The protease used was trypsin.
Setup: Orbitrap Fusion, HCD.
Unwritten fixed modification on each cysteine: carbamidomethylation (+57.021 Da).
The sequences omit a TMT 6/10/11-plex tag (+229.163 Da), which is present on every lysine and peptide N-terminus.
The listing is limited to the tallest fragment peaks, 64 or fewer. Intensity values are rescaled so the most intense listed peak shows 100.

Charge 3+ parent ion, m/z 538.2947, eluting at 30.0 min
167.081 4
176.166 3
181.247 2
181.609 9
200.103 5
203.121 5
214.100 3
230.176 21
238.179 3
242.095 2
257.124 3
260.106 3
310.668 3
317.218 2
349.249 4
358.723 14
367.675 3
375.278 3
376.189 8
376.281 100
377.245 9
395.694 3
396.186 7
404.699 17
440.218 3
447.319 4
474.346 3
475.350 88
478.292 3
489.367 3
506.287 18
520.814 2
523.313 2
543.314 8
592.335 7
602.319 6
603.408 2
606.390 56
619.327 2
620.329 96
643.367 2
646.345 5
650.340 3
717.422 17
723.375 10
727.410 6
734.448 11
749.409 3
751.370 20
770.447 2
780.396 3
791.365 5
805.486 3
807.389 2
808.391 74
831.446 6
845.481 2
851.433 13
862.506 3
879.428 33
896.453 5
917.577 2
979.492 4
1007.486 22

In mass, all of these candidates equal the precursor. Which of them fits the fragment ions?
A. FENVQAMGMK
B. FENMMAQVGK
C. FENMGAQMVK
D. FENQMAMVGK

FENMGAQMVK (C). b and y ions that find a matching peak: 4 for A, 6 for B, 14 for C and 6 for D.

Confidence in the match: near certain
What each peak is:
* 376.281 = y1
* 620.329 = b3
* 475.350 = y2
* 808.391 = b5
* 606.390 = y3
* 879.428 = b6
* 1007.486 = b7
* 751.370 = b4
* 506.287 = b2
* 717.422 = y4-NH3
* 851.433 = a6
* 734.448 = y4
* 723.375 = a4
* 377.245 = b1
* 592.335 = a3
* 602.319 = b3-H2O
* 791.365 = b5-NH3
* 200.103 = int. AQ
* 979.492 = a7
* 349.249 = a1
* 780.396 = a5
* 238.179 = y2²⁺
* 257.124 = int. GAQ
* 478.292 = a2
* 260.106 = int. QM
* 862.506 = y6
* 805.486 = y5
* 845.481 = y6-NH3